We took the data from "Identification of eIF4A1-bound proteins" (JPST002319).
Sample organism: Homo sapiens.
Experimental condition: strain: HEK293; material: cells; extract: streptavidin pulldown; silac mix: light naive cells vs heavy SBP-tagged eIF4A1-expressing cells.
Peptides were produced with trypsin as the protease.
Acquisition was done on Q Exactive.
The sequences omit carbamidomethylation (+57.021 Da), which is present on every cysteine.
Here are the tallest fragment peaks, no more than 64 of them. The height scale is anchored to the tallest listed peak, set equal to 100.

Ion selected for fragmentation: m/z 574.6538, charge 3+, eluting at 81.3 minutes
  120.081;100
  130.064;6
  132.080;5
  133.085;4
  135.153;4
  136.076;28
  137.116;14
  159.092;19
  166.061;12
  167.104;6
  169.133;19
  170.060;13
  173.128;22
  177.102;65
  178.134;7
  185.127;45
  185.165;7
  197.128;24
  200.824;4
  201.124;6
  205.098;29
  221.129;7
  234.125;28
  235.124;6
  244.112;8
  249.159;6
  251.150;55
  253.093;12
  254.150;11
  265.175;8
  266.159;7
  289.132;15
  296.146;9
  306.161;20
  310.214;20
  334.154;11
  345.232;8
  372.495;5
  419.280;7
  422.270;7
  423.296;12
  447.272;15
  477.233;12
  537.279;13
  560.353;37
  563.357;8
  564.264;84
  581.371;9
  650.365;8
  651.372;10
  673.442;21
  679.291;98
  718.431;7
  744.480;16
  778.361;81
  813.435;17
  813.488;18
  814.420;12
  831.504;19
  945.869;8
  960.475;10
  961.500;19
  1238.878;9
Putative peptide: LHPVILASIVDSYER[+10.0083], probability 99%
Modified residues: a heavy SILAC label on R15 | Molecular formula: C72[13C]6H126N16[15N]4O23 | Theoretical neutral mass: 1720.9387 Da | Bond coverage: 11 of 14 | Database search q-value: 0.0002 | Observed mass: 1720.940 Da | Order taken from the database: L1-H2, P3-V4, Y13-E14
Annotation:
m/z 185.127: y1
m/z 477.233: y3
m/z 564.264: y4
m/z 679.291: y5
m/z 778.361: y6
m/z 251.150: b2
m/z 447.272: b4
m/z 560.353: b5
m/z 673.442: b6
m/z 744.480: b7
m/z 831.504: b8
m/z 169.133: internal-PV-CO
m/z 173.128: internal-SI-CO
m/z 197.128: internal-PV
m/z 201.124: internal-SI
m/z 310.214: internal-PVI
m/z 423.296: internal-PVIL
m/z 136.076: imm Y